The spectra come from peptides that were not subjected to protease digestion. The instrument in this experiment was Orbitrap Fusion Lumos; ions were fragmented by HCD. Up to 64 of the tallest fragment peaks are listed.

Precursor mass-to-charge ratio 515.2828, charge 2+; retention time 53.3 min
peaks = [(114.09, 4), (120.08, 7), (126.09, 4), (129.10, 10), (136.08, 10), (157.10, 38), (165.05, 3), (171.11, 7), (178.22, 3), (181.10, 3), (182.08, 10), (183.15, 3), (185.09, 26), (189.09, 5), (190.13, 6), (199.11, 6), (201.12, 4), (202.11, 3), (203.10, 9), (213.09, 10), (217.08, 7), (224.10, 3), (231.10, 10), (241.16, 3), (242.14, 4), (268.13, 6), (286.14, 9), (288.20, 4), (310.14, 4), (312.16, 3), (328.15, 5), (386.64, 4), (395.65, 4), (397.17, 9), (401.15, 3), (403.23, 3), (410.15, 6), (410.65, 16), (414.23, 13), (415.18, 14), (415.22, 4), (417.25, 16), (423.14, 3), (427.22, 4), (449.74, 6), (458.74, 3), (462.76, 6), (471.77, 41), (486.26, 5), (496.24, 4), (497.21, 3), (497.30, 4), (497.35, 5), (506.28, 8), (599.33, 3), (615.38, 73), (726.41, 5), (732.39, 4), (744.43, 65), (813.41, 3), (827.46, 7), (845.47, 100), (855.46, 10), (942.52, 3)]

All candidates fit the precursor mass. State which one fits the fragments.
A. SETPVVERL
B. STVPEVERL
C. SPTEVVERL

(C)
The matched b and y ions number 8 for A, 6 for B and 11 for C.

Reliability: 99%
Marked peaks: 114.09 = y1-18, 157.10 = a2, 171.11 = internal PT-28, 181.10 = internal PT-18, 185.09 = b2, 199.11 = internal PT, 203.10 = internal TE-28, 213.09 = internal TE-18, 231.10 = internal TE, 268.13 = b3-18, 286.14 = b3, 288.20 = y2, 310.14 = internal PTE-18, 328.15 = internal PTE, 397.17 = b4-18, 414.23 = y7-18^2+, 415.18 = b4, 417.25 = y3, 427.22 = internal PTEV, 449.74 = b8^2+, 462.76 = y8-18^2+, 471.77 = y8^2+, 496.24 = b5-18, 506.28 = p-18^2+, 615.38 = y5, 726.41 = y6-18, 744.43 = y6, 827.46 = y7-18, 845.47 = y7, 942.52 = y8